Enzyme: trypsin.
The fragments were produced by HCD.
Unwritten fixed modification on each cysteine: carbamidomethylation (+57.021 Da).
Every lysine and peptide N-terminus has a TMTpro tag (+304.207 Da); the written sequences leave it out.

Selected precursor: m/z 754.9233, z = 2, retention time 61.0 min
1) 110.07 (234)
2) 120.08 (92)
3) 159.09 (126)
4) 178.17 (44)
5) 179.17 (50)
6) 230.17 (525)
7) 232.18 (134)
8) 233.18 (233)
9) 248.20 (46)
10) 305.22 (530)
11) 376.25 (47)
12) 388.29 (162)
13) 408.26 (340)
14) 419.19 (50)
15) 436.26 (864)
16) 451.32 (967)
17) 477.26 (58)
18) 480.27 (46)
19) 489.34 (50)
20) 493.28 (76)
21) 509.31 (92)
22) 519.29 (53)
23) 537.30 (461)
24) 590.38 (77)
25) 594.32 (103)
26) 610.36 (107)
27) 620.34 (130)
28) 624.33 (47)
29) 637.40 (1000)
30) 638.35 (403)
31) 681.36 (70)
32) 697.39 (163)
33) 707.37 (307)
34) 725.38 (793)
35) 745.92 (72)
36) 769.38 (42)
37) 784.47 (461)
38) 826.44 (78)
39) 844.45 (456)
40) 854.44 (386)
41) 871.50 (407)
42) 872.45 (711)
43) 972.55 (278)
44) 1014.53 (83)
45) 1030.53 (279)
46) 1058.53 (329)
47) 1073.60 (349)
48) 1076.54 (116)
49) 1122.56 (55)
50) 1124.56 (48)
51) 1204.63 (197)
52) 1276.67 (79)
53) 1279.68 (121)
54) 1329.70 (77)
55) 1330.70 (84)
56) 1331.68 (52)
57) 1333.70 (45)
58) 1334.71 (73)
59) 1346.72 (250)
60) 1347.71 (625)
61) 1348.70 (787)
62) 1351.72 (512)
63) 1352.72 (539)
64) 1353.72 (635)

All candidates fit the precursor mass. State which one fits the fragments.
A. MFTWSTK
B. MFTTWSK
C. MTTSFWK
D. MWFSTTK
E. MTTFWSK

The peptide is MTTSFWK (C).

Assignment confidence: near certain, 99%
Peaks accounted for:
* 120.08 = imm. F
* 159.09 = imm. W
* 305.22 = tag ion
* 408.26 = a1
* 436.26 = b1
* 451.32 = y1
* 509.31 = a2
* 519.29 = b2-H2O
* 537.30 = b2
* 610.36 = a3
* 620.34 = b3-H2O
* 637.40 = y2
* 638.35 = b3
* 697.39 = a4
* 707.37 = b4-H2O
* 725.38 = b4
* 745.92 = p-H2O++
* 784.47 = y3
* 844.45 = a5
* 854.44 = b5-H2O
* 871.50 = y4
* 872.45 = b5
* 972.55 = y5
* 1030.53 = a6
* 1058.53 = b6
* 1073.60 = y6